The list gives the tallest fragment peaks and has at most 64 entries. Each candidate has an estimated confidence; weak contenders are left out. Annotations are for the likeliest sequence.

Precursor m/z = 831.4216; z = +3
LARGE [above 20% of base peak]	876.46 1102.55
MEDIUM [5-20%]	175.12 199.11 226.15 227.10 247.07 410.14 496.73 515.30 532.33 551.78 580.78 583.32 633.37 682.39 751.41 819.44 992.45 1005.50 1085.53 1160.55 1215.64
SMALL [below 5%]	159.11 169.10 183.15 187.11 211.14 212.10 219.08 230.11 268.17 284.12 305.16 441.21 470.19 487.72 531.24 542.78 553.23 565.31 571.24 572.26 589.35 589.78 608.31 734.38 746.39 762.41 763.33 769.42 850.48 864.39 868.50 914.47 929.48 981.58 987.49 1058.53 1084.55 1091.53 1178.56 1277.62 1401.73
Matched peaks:
m/z 175.12: y(1)
m/z 532.33: y(4)
m/z 633.37: y(5)
m/z 762.41: y(6)
m/z 819.44: y(7)
m/z 876.46: y(8)
m/z 1005.50: y(9)
m/z 1102.55: y(10)
m/z 551.78: y(10)(2+)
m/z 1215.64: y(11)
m/z 1401.73: y(13)
m/z 247.07: b(2)
m/z 410.14: b(3)
m/z 864.39: b(7)
m/z 992.45: b(8)
m/z 496.73: b(8)(2+)
m/z 1091.53: b(9)
m/z 1178.56: b(10)
m/z 589.78: b(10)(2+)
m/z 1277.62: b(11)
m/z 305.16: y(2)-17
m/z 515.30: y(4)-17
m/z 987.49: y(9)-18
m/z 1084.55: y(10)-18
m/z 1085.53: y(10)-17
m/z 542.78: y(10)-18(2+)
m/z 487.72: b(8)-18(2+)
m/z 1160.55: b(10)-18
m/z 580.78: b(10)-18(2+)
m/z 219.08: a(2)
m/z 159.11: int(VS-28)
m/z 169.10: int(VS-18)
m/z 183.15: int(LP-28)
m/z 187.11: int(VS)
m/z 199.11: int(TP)
m/z 211.14: int(LP)
m/z 212.10: int(QT-18)
m/z 226.15: int(PK)
m/z 227.10: int(PE)
m/z 230.11: int(QT)
m/z 284.12: int(PEG)
m/z 470.19: int(PEGGE)
m/z 571.24: int(PEGGET)
m/z 583.32: int(PKQTQ)
m/z 682.39: int(PKQTQV)
Top candidate: MDYPKQTQVSVLPEGGETPLFR (prob. 99%)
Modifications: none; Formula: C111H174N28O35S; Theoretical neutral mass: 2491.2417 Da; Precursor mass error: +0.5 ppm; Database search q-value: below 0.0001

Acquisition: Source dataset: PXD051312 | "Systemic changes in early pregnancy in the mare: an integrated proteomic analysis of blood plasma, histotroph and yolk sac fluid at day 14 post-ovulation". The sample derives from Equus caballus. The study examines systemic proteome changes in early equine pregnancy by comparing blood plasma from pregnant and non-pregnant Thoroughbred mares at day 14 after ovulation. Plasma results were aligned with proteomes of uterine fluid (histotroph) and conceptus yolk sac fluid from 14-day pregnant mares. Digestion enzyme: trypsin. The fragments were produced by HCD.